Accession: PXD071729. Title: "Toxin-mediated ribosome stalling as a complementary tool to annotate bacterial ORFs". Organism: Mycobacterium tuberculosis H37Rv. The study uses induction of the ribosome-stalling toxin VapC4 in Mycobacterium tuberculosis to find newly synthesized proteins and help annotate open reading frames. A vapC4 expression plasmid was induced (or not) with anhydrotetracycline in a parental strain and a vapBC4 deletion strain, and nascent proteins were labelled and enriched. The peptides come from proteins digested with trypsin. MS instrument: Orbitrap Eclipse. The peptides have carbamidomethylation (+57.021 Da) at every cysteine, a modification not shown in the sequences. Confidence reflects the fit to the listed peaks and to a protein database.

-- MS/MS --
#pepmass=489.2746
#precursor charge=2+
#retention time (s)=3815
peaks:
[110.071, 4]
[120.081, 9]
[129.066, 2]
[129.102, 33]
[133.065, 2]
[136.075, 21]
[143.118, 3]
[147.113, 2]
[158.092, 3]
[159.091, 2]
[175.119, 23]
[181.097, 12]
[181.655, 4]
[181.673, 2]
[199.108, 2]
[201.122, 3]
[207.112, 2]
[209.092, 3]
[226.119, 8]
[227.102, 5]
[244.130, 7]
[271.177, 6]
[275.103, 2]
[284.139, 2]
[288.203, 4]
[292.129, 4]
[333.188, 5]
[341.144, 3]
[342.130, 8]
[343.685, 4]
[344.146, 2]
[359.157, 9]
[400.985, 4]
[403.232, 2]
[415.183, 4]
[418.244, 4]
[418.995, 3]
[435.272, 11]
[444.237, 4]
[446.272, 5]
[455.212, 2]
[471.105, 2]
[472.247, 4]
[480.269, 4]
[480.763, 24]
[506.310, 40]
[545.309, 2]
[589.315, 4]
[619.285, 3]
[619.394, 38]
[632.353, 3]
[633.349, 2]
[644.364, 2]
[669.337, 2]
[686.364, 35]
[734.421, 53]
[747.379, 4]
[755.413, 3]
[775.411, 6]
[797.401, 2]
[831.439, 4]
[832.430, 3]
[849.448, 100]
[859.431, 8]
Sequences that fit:
  KDDIAFLR - almost certain
Precursor mass error: +0.5 ppm | Intensity explained: 63% | Backbone bonds with an ion: 7 of 7 | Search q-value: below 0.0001 | Taxon: Mycobacterium tuberculosis | Observed mass: 976.535 Da
Peaks accounted for: immonium F (120.081) | y(1)-NH3 (158.092) | y(1) (175.119) | b(2)-H2O (226.119) | b(2)-NH3 (227.102) | b(2) (244.130) | y(2)-NH3 (271.177) | y(2) (288.203) | b(3)-H2O (341.144) | b(3)-NH3 (342.130) | internal DDI (344.146) | b(3) (359.157) | internal DDIA (415.183) | y(3)-NH3 (418.244) | y(3) (435.272) | b(4)-NH3 (455.212) | precursor-H2O²⁺ (480.269) | precursor-NH3²⁺ (480.763) | y(4) (506.310) | y(5) (619.394) | y(6) (734.421) | y(7)-H2O (831.439) | y(7)-NH3 (832.430) | y(7) (849.448)